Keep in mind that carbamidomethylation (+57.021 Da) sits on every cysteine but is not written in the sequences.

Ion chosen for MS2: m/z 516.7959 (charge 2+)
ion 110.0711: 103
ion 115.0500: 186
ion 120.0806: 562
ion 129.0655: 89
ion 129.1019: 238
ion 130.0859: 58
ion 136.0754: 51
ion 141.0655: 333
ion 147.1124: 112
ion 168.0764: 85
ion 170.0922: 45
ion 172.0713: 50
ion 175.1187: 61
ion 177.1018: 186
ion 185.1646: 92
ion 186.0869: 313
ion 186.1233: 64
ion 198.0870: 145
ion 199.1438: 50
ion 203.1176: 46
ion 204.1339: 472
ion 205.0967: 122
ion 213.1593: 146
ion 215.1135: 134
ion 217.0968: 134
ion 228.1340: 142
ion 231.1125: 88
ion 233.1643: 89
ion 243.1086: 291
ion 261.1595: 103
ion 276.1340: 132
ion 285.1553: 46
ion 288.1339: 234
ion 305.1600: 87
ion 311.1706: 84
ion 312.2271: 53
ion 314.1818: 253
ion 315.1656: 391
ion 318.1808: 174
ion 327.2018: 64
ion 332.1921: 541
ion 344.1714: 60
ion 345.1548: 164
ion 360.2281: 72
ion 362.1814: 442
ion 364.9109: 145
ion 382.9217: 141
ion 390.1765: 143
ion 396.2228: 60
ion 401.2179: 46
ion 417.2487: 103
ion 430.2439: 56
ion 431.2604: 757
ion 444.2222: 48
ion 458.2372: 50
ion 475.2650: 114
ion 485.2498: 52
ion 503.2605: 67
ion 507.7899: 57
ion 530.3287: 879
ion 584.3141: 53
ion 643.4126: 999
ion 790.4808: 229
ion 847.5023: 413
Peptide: GGAGFLVVQGK
ID confidence: 50%
Next best: GGAGFIVVQGK (50%)
Measured neutral mass: 1031.577 Da
Assigned peaks for the first candidate:
y1: 147.1124
y2: 204.1339
y3: 332.1921
y4: 431.2604
y5: 530.3287
y6: 643.4126
y7: 790.4808
y8: 847.5023
b2: 115.0500
b3: 186.0869
b4: 243.1086
b5: 390.1765
b6: 503.2605
y1-H2O: 129.1019
y1-NH3: 130.0859
y2-H2O: 186.1233
y3-H2O: 314.1818
y3-NH3: 315.1656
b3-H2O: 168.0764
b6-H2O: 485.2498
b7-H2O: 584.3141
a4: 215.1135
a5: 362.1814
a6: 475.2650
precursor-H2O(2+): 507.7899
int. GA: 129.0655
int. GF-CO: 177.1018
int. LV-CO: 185.1646
int. VV: 199.1438
int. GF: 205.0967
int. LV: 213.1593
int. VQ: 228.1340
int. FL-CO: 233.1643
int. FL: 261.1595
int. AGF: 276.1340
int. VQG: 285.1553
int. LVV: 312.2271
int. GFL: 318.1808
int. VVQ: 327.2018
int. FLV: 360.2281
int. GFLV: 417.2487
F immonium: 120.0806

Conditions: The sample: organism: Brassica napus; material: rapeseed protein isolate; extract: alkaline extraction, acid precipitation, soluble at pH 7.2, ultrafiltration 3 kDa. The protein sample was treated with trypsin for digestion. Instrument used: Orbitrap Exploris 480. Fragmentation used: HCD.